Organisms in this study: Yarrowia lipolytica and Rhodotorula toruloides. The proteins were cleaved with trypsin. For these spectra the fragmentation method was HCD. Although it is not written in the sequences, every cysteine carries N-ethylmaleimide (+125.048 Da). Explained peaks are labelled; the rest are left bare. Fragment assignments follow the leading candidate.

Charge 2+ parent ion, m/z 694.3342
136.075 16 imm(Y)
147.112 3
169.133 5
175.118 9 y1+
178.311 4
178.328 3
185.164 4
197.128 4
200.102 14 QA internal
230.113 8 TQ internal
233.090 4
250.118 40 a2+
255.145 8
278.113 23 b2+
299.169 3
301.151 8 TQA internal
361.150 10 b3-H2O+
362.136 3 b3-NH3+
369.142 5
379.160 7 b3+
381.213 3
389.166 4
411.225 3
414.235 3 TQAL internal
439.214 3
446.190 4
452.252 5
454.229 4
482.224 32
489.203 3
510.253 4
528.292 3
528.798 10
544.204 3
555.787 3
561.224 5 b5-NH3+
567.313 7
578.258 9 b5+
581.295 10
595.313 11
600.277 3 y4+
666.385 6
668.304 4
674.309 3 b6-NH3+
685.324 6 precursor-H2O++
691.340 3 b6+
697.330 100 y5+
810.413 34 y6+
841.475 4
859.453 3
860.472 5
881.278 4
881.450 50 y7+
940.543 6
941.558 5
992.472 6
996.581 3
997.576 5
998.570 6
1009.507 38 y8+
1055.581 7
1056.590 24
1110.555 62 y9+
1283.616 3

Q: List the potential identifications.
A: NYTQALPYFDR
Match confidence: 0.99

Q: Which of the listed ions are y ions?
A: y1, y4, y5, y6, y7, y8 and y9.